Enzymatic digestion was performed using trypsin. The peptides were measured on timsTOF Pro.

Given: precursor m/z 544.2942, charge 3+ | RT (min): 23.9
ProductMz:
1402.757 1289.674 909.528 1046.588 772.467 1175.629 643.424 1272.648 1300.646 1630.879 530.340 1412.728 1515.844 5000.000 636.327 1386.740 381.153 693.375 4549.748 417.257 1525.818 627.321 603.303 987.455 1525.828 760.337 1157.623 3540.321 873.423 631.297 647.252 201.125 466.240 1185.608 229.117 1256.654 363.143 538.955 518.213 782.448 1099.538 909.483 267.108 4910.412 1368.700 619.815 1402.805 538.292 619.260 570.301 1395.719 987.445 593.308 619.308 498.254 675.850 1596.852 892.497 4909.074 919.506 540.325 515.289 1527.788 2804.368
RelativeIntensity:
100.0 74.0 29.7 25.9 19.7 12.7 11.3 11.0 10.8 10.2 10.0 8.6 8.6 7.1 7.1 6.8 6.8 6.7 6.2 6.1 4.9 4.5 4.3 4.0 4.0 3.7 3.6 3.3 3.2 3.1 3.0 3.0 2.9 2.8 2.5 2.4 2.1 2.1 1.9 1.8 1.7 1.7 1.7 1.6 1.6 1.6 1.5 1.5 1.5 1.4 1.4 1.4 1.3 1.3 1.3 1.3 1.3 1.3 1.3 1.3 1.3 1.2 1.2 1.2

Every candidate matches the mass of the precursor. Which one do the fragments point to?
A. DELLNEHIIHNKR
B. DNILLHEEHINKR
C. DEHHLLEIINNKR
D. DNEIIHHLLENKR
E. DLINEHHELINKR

E: DLINEHHELINKR.

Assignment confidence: near certain
Peak annotations:
* 417.26 = y3
* 530.34 = y4
* 643.42 = y5
* 772.47 = y6
* 909.53 = y7
* 1046.59 = y8
* 1175.63 = y9
* 1289.67 = y10
* 1402.76 = y11
* 1515.84 = y12
* 229.12 = b2
* 892.50 = y7-NH3
* 515.29 = y8-NH3^2
* 1157.62 = y9-H2O
* 1272.65 = y10-NH3
* 636.33 = y10-H2O^2
* 693.38 = y11-NH3^2
* 201.13 = a2
* 538.29 = p-H2O^3
* 267.11 = EH internal
* 363.14 = NEH-H2O internal
* 381.15 = NEH internal
* 518.21 = NEHH internal